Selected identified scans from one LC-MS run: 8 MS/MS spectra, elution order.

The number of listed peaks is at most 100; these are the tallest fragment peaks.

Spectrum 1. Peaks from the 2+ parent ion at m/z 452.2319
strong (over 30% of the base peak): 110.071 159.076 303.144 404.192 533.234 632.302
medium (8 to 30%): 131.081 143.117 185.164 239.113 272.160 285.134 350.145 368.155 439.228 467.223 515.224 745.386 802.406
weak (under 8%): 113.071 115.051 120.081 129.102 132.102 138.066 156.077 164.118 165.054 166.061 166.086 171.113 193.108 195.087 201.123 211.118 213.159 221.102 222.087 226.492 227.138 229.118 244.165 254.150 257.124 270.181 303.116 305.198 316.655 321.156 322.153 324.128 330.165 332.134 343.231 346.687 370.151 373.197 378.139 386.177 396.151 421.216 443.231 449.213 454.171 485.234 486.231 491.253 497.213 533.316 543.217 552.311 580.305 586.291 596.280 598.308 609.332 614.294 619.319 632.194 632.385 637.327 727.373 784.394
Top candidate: TGIVETHF
Reliability: high, 99%
Also possible: nothing close
Mods: none
Mass error: -0.6 ppm
Explained intensity: 84%
Cleavages seen: 7 of 7
Annotation:
| m/z | ion |
|---|---|
| 110.071 | immonium H |
| 120.081 | immonium F |
| 131.081 | a2 |
| 143.117 | int GI-CO |
| 159.076 | b2 |
| 166.086 | y1 |
| 171.113 | int GI |
| 185.164 | int IV-CO |
| 201.123 | int VE-CO |
| 211.118 | int TH-CO |
| 213.159 | int IV |
| 221.102 | int TH-H2O |
| 229.118 | int VE |
| 239.113 | int TH |
| 244.165 | a3 |
| 254.150 | b3-H2O |
| 270.181 | int GIV |
| 272.160 | b3 |
| 285.134 | y2-H2O |
| 303.144 | y2 |
| 316.655 | y5^2 |
| 330.165 | int VET |
| 350.145 | int ETH-H2O |
| 368.155 | int ETH |
| 373.197 | y6^2 |
| 386.177 | y3-H2O |
| 404.192 | y3 |
| 467.223 | int VETH |
| 515.224 | y4-H2O |
| 533.234 | y4 |
| 614.294 | y5-H2O |
| 632.302 | y5 |
| 727.373 | y6-H2O |
| 745.386 | y6 |
| 784.394 | y7-H2O |
| 802.406 | y7 |

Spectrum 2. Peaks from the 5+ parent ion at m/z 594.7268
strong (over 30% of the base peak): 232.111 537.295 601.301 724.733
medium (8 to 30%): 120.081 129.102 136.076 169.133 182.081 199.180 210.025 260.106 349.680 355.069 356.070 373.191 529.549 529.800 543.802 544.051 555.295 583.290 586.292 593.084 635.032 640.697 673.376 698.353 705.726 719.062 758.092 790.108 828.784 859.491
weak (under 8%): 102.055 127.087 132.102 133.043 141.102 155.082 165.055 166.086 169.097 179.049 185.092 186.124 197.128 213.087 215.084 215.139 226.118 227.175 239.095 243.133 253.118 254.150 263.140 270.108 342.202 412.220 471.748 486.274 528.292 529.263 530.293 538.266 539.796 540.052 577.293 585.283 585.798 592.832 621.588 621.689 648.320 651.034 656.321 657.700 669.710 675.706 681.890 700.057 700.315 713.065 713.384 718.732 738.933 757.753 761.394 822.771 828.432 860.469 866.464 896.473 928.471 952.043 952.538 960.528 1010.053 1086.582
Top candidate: C[Carbamidomethyl]VILDPVGPDGKNQLGQKRVVKGEKSF at M+1
Reliability: high, 98%
Also possible: nothing close
Mods: carbamidomethylation on C1
Explained intensity: 49%
Cleavages seen: 13 of 26
Annotation:
| m/z | ion |
|---|---|
| 102.055 | immonium E |
| 120.081 | immonium F |
| 127.087 | int GP-CO |
| 133.043 | a1 |
| 155.082 | int GP |
| 166.086 | y1 |
| 169.133 | int PV-CO |
| 185.092 | int DP-CO |
| 186.124 | int GK |
| 197.128 | int PV |
| 199.180 | int IL-CO |
| 213.087 | int DP |
| 227.175 | int IL |
| 232.111 | a2 |
| 253.118 | y2 |
| 254.150 | int PVG |
| 260.106 | b2 |
| 270.108 | int GPD |
| 342.202 | int ILD |
| 373.191 | b3 |
| 486.274 | b4 |
| 583.290 | b5-H2O |
| 601.301 | b5 |
| 635.032 | y17^3 |
| 673.376 | y18^3 |
| 681.890 | y12^2 |
| 698.353 | b6 |
| 705.726 | y19^3 |
| 724.733 | y20^3 |
| 757.753 | y21^3 |
| 758.092 | y21^3 M+1 |
| 790.108 | y22^3 |
| 859.491 | y15^2 |
| 952.043 | y17^2 |
| 952.538 | y17^2 M+1 |

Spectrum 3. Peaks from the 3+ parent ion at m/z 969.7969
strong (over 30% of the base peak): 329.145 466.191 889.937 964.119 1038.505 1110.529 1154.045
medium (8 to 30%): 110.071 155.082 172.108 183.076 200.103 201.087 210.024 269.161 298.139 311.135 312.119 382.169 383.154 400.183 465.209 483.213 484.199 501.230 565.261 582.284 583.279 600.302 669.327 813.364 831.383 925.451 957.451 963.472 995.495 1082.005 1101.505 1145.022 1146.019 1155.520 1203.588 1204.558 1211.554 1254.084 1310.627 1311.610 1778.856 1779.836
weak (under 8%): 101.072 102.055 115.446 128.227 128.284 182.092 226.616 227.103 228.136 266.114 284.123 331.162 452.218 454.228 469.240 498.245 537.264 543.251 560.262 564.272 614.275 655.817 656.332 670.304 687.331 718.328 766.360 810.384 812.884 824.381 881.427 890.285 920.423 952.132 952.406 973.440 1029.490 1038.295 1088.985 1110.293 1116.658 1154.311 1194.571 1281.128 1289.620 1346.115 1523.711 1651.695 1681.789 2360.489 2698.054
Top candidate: QAEATVSGSPEAPGTNVVSEPREEGSAHL at M+1
Reliability: high, 99%
Also possible: nothing close
Mods: none
Explained intensity: 69%
Cleavages seen: 16 of 28
Annotation:
| m/z | ion |
|---|---|
| 101.072 | a1 |
| 102.055 | immonium E |
| 110.071 | immonium H |
| 155.082 | int PG |
| 172.108 | a2 |
| 182.092 | b2-H2O |
| 183.076 | b2-NH3 |
| 200.103 | b2 |
| 201.087 | int AE |
| 227.103 | int PE |
| 269.161 | y2 |
| 298.139 | y6-H2O^2 |
| 311.135 | b3-H2O |
| 312.119 | b3-NH3 |
| 329.145 | b3 |
| 331.162 | int VSGS |
| 382.169 | b4-H2O |
| 383.154 | b4-NH3 |
| 400.183 | b4 |
| 469.240 | int PGTNV |
| 483.213 | b5-H2O |
| 484.199 | b5-NH3 |
| 498.245 | y9^2 |
| 501.230 | b5 |
| 582.284 | b6-H2O |
| 583.279 | b6-NH3 |
| 600.302 | b6 |
| 655.817 | y12^2 |
| 669.327 | b7-H2O |
| 670.304 | b7-NH3 |
| 687.331 | b7 |
| 812.884 | y15^2 |
| 813.364 | b9-H2O |
| 831.383 | b9 |
| 881.427 | y8-NH3 |
| 889.937 | y17^2 |
| 925.451 | y18^2 |
| 963.472 | prec-H2O^3 |
| 995.495 | y9 |
| 1029.490 | y20-H2O^2 |
| 1038.505 | y20^2 |
| 1082.005 | y21^2 |
| 1101.505 | y22-H2O^2 |
| 1110.529 | y22^2 |
| 1145.022 | y23-H2O^2 |
| 1154.045 | y23^2 |
| 1194.571 | y24-H2O^2 |
| 1203.588 | y24^2 |
| 1211.554 | y11 |
| 1254.084 | y25^2 |
| 1281.128 | y26-NH3^2 |
| 1289.620 | y26^2 |
| 1310.627 | y12 |
| 1681.789 | y16 |
| 1778.856 | y17 |

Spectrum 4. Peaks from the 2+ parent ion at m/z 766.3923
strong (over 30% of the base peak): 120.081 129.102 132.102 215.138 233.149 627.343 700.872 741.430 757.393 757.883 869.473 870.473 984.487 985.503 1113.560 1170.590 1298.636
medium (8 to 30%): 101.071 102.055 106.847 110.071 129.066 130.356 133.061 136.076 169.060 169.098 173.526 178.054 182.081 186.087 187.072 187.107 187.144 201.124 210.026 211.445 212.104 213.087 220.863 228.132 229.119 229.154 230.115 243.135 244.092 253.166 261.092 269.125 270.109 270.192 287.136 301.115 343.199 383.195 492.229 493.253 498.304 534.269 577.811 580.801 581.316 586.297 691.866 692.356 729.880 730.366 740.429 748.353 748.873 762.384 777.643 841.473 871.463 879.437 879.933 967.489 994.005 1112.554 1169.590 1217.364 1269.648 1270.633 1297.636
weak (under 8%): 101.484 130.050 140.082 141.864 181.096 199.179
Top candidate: LRVEELEDQGQTL at M+2
Reliability: fairly high, 90%
Also possible: nothing close
Mods: none
Explained intensity: 40%
Cleavages seen: 10 of 12
Annotation:
| m/z | ion |
|---|---|
| 101.071 | immonium Q |
| 102.055 | immonium E |
| 132.102 | y1 |
| 215.138 | y2-H2O |
| 233.149 | y2 |
| 253.166 | b2-NH3 |
| 269.125 | int GQT-H2O |
| 270.192 | b2 |
| 287.136 | int GQT |
| 301.115 | int DQG |
| 343.199 | y3-H2O |
| 498.304 | b4 |
| 627.343 | b5 |
| 740.429 | b6 |
| 741.430 | b6 M+1 |
| 841.473 | a7 |
| 869.473 | b7 |
| 870.473 | b7 M+1 |
| 984.487 | b8 |
| 1112.554 | b9 |
| 1113.560 | b9 M+1 |
| 1169.590 | b10 |
| 1170.590 | b10 M+1 |
| 1269.648 | a11 |
| 1297.636 | b11 |
| 1298.636 | b11 M+1 |

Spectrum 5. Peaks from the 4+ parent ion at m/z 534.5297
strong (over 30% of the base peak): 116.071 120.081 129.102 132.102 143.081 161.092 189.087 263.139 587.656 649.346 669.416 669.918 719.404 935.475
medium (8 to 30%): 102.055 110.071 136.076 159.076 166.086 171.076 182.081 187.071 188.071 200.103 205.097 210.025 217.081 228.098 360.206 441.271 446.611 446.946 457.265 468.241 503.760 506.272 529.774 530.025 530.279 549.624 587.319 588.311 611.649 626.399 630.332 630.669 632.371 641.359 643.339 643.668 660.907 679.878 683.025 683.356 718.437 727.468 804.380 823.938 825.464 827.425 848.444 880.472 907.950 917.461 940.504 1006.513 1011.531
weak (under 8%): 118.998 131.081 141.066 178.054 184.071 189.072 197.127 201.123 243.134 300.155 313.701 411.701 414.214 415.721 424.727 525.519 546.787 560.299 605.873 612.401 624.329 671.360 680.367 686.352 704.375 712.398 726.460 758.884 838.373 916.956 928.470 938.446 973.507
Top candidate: STGELLREELASESERSKL at M+1
Reliability: high, 99%
Also possible: nothing close
Mods: none
Explained intensity: 39%
Cleavages seen: 12 of 18
Annotation:
| m/z | ion |
|---|---|
| 102.055 | immonium E |
| 132.102 | y1 |
| 161.092 | a2 |
| 171.076 | b2-H2O |
| 189.087 | b2 |
| 228.098 | b3-H2O |
| 300.155 | int GEL |
| 360.206 | y6^2 |
| 415.721 | y7-H2O^2 |
| 424.727 | y7^2 |
| 468.241 | y8^2 |
| 503.760 | y9^2 |
| 529.774 | prec-H2O^4 |
| 530.025 | prec-NH3^4 |
| 530.279 | prec-NH3^4 M+1 |
| 549.624 | y14^3 |
| 560.299 | y10^2 |
| 587.319 | y15^3 |
| 587.656 | y15^3 M+1 |
| 630.332 | y16^3 |
| 630.669 | y16^3 M+1 |
| 632.371 | y5 |
| 649.346 | y17^3 |
| 683.025 | y18^3 |
| 683.356 | y18^3 M+1 |
| 719.404 | y6 |
| 758.884 | y13-NH3^2 |
| 823.938 | y14^2 |
| 848.444 | y7 |
| 880.472 | y15^2 |
| 917.461 | y8-H2O |
| 935.475 | y8 |
| 973.507 | y17^2 |
| 1006.513 | y9 |

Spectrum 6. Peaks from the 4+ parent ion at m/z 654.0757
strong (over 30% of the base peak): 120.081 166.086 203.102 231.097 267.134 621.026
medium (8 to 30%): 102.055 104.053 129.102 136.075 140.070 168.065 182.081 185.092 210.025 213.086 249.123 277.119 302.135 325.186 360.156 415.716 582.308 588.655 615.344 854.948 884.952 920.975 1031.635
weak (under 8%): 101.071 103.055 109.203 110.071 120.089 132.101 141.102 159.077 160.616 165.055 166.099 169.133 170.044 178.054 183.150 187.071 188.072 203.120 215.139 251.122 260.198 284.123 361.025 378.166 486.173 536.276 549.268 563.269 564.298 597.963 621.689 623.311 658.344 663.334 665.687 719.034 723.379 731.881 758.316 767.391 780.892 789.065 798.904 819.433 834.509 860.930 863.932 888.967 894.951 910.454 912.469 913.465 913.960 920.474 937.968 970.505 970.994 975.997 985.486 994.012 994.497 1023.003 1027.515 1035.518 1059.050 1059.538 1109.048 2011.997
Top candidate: TEAPLNPKANREKM[Oxidation]TQIMFETF at M+1
Reliability: fairly high, 85%
Also possible: nothing close
Mods: oxidation on M14
Explained intensity: 50%
Cleavages seen: 10 of 21
Annotation:
| m/z | ion |
|---|---|
| 101.071 | immonium Q |
| 102.055 | immonium E |
| 104.053 | immonium M |
| 120.081 | immonium F |
| 166.086 | y1 |
| 203.102 | a2 |
| 213.086 | b2-H2O |
| 231.097 | b2 |
| 249.123 | y2-H2O |
| 267.134 | y2 |
| 277.119 | int FE |
| 284.123 | b3-H2O |
| 302.135 | b3 |
| 325.186 | int PLN |
| 378.166 | y3-H2O |
| 723.379 | b7 |
| 798.904 | b14^2 |
| 913.465 | b16^2 |
| 913.960 | b16^2 M+1 |
| 985.486 | y16-NH3^2 |
| 994.012 | y16^2 |
| 1035.518 | b18^2 |
| 1109.048 | b19^2 |

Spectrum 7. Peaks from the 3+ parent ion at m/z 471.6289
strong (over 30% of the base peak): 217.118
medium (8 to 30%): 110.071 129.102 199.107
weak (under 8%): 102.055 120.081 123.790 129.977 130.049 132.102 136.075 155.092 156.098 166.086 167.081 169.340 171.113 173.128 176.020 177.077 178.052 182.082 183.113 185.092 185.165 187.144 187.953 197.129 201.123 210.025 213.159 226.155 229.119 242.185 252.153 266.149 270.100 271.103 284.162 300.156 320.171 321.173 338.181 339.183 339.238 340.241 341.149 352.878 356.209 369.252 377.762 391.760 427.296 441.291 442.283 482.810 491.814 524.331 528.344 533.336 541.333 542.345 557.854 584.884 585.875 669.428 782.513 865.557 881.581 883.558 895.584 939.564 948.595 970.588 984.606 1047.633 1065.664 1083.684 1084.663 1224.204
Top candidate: KLKLGEIVTTIPT
Reliability: high, 99%
Also possible: nothing close
Mods: none
Mass error: -0.1 ppm
Explained intensity: 53%
Cleavages seen: 7 of 12
Annotation:
| m/z | ion |
|---|---|
| 102.055 | y1-H2O |
| 171.113 | int LG |
| 173.128 | int VT-CO |
| 183.113 | int VT-H2O |
| 185.165 | int IV-CO |
| 199.107 | y2-H2O |
| 201.123 | int VT |
| 213.159 | int IV |
| 217.118 | y2 |
| 242.185 | b2 |
| 300.156 | int LGE |
| 391.760 | b7^2 |
| 441.291 | b8^2 |
| 482.810 | b9-H2O^2 |
| 491.814 | b9^2 |
| 533.336 | b10-H2O^2 |
| 542.345 | b10^2 |
| 669.428 | b6 |
| 782.513 | b7 |
| 881.581 | b8 |
| 1065.664 | b10-H2O |
| 1083.684 | b10 |

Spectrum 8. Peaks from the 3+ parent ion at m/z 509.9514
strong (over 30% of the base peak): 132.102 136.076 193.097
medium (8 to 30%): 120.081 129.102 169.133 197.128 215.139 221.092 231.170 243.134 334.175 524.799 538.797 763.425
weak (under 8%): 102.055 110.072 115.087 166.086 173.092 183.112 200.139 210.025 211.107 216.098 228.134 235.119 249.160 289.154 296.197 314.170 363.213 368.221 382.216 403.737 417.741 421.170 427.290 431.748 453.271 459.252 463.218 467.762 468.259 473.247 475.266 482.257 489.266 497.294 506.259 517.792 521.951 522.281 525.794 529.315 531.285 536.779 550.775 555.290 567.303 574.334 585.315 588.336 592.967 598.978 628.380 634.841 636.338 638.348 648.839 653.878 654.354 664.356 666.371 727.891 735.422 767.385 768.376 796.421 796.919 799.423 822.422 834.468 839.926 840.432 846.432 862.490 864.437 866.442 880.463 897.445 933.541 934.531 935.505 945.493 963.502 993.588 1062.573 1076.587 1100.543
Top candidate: GYIEAPHKGFPVVL at M+1
Reliability: high, 99%
Also possible: nothing close
Mods: none
Explained intensity: 58%
Cleavages seen: 7 of 13
Annotation:
| m/z | ion |
|---|---|
| 102.055 | immonium E |
| 110.072 | immonium H |
| 120.081 | immonium F |
| 132.102 | y1 |
| 136.076 | immonium Y |
| 169.133 | int PV-CO |
| 193.097 | a2 |
| 197.128 | int PV |
| 215.139 | int IE-CO |
| 221.092 | b2 |
| 231.170 | y2 |
| 235.119 | int PH |
| 243.134 | int IE |
| 296.197 | int PVV |
| 314.170 | int IEA |
| 334.175 | b3 |
| 363.213 | int PHK |
| 427.290 | y4 |
| 463.218 | b4 |
| 497.294 | y9^2 |
| 550.775 | b10^2 |
| 567.303 | int PHKGF |
| 588.336 | y11-H2O^2 |
| 648.839 | b12^2 |
| 653.878 | y12^2 |
| 664.356 | int PHKGFP |
| 993.588 | y9 |
| 1100.543 | b10 |

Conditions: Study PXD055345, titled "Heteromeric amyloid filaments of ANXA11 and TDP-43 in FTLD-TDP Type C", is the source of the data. Organism of origin: Homo sapiens. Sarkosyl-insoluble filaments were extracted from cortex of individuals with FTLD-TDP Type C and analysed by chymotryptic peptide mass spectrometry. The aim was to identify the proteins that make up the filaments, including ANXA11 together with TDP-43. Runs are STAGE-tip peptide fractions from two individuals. Sample details: material: prefrontal cortex, sarkosyl-insoluble filament extract; clinical group: FTLD-TDP type C; extract: sarkosyl-insoluble, chymotrypsin digest; fraction: 1. Protease for the digest: chymotrypsin. Spectra were acquired by HCD fragmentation; the instrument was Q Exactive Plus.